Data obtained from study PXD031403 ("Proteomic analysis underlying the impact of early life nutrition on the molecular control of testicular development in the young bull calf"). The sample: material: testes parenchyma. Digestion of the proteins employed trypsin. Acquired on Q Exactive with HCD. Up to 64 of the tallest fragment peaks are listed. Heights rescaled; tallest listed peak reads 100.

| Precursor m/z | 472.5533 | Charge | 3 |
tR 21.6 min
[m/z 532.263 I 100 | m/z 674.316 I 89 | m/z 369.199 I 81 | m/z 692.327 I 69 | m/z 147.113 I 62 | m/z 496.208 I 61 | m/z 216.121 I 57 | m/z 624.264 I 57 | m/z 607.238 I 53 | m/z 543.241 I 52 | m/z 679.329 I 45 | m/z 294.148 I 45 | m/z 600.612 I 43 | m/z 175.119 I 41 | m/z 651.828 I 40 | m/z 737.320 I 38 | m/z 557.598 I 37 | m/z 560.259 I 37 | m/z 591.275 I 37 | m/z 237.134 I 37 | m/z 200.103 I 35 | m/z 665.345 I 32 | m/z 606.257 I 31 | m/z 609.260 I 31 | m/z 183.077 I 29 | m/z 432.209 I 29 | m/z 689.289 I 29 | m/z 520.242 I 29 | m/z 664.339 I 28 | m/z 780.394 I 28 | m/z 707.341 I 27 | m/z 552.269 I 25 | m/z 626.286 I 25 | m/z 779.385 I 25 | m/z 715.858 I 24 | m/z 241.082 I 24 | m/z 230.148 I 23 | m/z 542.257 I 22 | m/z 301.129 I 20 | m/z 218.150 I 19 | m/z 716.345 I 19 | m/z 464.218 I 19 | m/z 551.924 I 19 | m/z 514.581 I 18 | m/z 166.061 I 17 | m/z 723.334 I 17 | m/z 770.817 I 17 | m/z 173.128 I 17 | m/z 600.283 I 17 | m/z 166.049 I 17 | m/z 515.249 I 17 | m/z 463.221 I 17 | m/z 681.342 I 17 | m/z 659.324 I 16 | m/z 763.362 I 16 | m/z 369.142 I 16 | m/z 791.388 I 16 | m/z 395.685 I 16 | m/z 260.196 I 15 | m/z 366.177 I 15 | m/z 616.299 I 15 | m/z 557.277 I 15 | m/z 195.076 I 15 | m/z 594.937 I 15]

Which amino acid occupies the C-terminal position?
Arginine (R).

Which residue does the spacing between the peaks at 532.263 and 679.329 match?
Between the peaks lies a gap of 147.066, matching phenylalanine (F), for which the residue mass is 147.068.

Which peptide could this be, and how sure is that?
VHEQDQFYGHR
Confidence in the match: confident

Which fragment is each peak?
y1 175.119, b2 237.134, b3 366.177, y3 369.199, y6-NH3++ 395.685, y4 532.263, b5 609.260, y5 679.329, b6 737.320

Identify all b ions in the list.
b2, b3, b5 and b6.